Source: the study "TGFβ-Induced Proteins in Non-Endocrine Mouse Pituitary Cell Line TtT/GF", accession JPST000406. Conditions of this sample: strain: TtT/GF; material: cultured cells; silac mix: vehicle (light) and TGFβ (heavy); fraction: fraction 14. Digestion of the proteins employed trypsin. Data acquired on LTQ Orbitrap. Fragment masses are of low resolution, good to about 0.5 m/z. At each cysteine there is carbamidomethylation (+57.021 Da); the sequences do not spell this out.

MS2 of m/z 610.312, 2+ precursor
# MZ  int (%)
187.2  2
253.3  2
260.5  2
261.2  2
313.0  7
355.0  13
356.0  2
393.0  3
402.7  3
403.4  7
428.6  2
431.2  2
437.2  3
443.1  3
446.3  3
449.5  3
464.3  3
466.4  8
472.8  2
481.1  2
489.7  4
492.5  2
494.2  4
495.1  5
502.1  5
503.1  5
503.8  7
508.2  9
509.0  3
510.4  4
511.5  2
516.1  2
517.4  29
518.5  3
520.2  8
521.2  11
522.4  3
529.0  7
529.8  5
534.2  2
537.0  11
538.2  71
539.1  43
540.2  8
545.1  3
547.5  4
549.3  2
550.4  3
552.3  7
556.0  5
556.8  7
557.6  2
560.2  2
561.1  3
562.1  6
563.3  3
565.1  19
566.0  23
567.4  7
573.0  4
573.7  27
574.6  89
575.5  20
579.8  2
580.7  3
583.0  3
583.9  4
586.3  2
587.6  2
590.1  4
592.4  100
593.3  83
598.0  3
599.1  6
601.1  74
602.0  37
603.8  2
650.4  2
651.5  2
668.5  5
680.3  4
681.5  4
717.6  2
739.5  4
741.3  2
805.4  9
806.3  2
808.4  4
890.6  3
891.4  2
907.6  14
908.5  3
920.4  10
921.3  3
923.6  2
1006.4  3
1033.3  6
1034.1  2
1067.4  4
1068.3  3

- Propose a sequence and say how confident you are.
  SVIDHQGAVCK[+6.0201]
Conf.: near certain, 99%
Other contenders: none close

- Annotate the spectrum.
  187.2 b2 | 313.0 y2 | 466.4 y4-NH3 | 508.2 y9-H2O^2 | 517.4 y9^2 | 552.3 b5 | 601.1 p-H2O^2 | 680.3 b6 | 805.4 y7 | 806.3 y7 iso1 | 808.4 b8 | 907.6 b9 | 908.5 b9 iso1 | 920.4 y8 | 921.3 y8 iso1 | 1067.4 b10 | 1068.3 b10 iso1

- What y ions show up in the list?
  y2, y7, y8 and y9.

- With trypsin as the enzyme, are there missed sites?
  Zero missed sites.

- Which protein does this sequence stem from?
  DNA polymerase delta catalytic subunit (Pold1, P52431), residues 1015 to 1025.

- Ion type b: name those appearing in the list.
  b2, b5, b6, b8, b9 and b10.